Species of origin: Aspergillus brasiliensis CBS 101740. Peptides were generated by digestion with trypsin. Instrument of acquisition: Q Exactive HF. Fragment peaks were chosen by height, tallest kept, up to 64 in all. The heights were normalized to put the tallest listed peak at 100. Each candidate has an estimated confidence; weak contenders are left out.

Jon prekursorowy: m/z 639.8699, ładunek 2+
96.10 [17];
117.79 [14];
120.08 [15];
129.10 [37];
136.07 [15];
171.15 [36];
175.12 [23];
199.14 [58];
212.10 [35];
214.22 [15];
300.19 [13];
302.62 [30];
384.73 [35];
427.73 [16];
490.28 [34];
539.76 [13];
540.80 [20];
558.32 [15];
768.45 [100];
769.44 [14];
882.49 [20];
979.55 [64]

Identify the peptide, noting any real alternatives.
VVTPNPLHFVR, confident, 99%

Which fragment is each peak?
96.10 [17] ?;
117.79 [14] ?;
120.08 [15] imm. F;
129.10 [37] ?;
136.07 [15] ?;
171.15 [36] a2;
175.12 [23] y1;
199.14 [58] b2;
212.10 [35] int(PN);
214.22 [15] ?;
300.19 [13] b3;
302.62 [30] ?;
384.73 [35] y6 2+;
427.73 [16] ?;
490.28 [34] y8 2+;
539.76 [13] ?;
540.80 [20] y9 2+;
558.32 [15] y4;
768.45 [100] y6;
769.44 [14] ?;
882.49 [20] y7;
979.55 [64] y8

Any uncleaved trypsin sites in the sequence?
No, none.

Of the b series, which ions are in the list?
b2 and b3.

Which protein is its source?
Oxidoreductase molybdopterin-binding domain-containing protein (ASPBRDRAFT_173972, A0A1L9UNY7), residues 179 to 189.